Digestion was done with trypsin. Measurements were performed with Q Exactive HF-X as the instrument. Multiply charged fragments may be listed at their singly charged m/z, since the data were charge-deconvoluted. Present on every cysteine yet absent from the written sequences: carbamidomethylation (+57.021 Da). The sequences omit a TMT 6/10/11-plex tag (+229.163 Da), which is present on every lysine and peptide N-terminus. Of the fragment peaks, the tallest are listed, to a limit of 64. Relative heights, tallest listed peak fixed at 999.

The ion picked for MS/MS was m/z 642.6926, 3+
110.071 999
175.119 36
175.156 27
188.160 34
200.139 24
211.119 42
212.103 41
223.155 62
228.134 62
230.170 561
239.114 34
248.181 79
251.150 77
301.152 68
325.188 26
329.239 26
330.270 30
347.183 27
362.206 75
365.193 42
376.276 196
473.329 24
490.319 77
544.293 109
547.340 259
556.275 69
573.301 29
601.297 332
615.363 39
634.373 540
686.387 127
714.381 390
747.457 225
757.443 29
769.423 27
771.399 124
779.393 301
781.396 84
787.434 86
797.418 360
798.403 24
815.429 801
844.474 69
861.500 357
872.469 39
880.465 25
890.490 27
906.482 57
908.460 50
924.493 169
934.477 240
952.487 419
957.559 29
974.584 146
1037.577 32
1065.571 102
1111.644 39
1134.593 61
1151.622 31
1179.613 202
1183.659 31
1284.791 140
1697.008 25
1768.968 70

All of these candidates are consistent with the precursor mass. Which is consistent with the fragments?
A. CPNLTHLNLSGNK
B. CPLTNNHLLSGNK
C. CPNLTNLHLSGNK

A, that is, CPNLTHLNLSGNK. Match counts for b and y ions: 14 for A, 8 for B and 10 for C.

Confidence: near certain
Fragment annotation: imm H at 110.07, internal NL-CO at 200.14, internal TH-CO at 211.12, internal PN at 212.10, internal HL-CO at 223.16, internal NL at 228.13, intact tag at 230.17, internal TH at 239.11, internal HL at 251.15, internal PNL at 325.19, a_1 at 362.21, internal HLN at 365.19, y_1 at 376.28, y_2 at 490.32, y_3 at 547.34, a_3 at 573.30, b_3 at 601.30, y_4 at 634.37, a_4 at 686.39, b_4 at 714.38, y_5 at 747.46, a_5 at 787.43, b_5-H2O at 797.42, b_5-NH3 at 798.40, b_5 at 815.43, y_6-NH3 at 844.47, y_6 at 861.50, a_6 at 924.49, b_6-H2O at 934.48, b_6 at 952.49, y_7-NH3 at 957.56, y_7 at 974.58, a_7 at 1037.58, b_7 at 1065.57, y_8 at 1111.64, a_8 at 1151.62, b_8 at 1179.61